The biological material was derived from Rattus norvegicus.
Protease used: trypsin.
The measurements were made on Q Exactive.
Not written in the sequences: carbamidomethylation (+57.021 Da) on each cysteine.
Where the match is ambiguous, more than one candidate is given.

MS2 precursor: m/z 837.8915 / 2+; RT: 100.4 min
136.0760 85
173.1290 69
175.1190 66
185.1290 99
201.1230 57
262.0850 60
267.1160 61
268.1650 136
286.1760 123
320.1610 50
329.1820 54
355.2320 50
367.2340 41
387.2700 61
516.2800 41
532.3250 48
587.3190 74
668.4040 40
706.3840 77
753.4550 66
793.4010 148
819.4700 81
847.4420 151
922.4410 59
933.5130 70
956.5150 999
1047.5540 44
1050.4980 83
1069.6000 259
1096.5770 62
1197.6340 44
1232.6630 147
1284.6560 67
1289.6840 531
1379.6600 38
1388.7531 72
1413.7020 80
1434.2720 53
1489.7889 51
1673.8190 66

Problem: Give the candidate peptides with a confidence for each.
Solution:
* TCESTYNLSSPFLR, near certain, 99%

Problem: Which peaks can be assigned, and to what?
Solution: {"imm(Y)": 136.0760, "y(7)": 819.4700, "y(12)": 1413.7020, "y(6)": 706.3840, "y(8)": 933.5130, "y(11)": 1284.6560, "y(1)": 175.1190, "y(9)": 1096.5770, "b(2)": 262.0850, "y(4)": 532.3250, "y(10)": 1197.6340}
Another precursor seems to contribute: IATVGYLPTQQDVLR (2+, m/z 837.46): b(2) 185.1290, b(3) 286.1760, y(3) 387.2700, y(8) 956.5150, y(9) 1069.6000, y(10) 1232.6630, y(11) 1289.6840, y(12) 1388.7531, y(13) 1489.7889